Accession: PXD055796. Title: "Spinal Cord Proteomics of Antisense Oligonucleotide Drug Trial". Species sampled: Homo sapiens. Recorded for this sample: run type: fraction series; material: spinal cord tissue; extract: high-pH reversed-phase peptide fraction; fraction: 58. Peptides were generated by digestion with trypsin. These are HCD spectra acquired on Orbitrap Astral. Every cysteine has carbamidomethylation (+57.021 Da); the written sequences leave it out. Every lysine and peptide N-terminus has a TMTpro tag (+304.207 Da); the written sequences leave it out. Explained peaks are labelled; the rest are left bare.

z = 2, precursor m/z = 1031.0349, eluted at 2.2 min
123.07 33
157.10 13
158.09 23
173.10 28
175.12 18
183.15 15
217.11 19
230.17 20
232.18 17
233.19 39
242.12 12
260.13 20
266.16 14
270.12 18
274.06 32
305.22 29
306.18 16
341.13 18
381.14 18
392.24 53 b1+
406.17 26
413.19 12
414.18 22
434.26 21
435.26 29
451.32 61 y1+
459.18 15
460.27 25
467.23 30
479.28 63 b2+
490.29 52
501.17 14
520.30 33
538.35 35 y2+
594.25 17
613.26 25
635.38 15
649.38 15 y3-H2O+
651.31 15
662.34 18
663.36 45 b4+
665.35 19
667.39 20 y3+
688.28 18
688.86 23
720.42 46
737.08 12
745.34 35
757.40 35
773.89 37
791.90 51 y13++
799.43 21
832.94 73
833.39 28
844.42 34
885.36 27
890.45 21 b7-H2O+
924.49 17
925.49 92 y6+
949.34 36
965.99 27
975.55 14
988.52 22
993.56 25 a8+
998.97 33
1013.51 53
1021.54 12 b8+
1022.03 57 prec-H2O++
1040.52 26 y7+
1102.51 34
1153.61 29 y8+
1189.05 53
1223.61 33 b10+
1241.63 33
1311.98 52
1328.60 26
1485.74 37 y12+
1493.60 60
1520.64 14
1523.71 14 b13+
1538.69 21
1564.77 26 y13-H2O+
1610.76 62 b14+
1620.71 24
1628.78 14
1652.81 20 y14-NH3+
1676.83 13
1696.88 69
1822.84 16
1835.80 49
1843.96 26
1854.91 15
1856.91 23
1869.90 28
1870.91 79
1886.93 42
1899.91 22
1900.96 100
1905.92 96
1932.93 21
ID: SSPSTGSLDSGNESK
Posterior probability: 0.99
Mods: only the fixed ones; Chemical formula: C72[13C]14H143N19[15N]4O34; Theoretical neutral mass: 2060.0519 Da; Mass error: +1.6 ppm; Share of listed intensity explained: 26%; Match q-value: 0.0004; Source protein: Arf-GAP with coiled-coil, ANK repeat and PH domain-containing protein 2 (ACAP2, Q15057); Position in protein: 378-392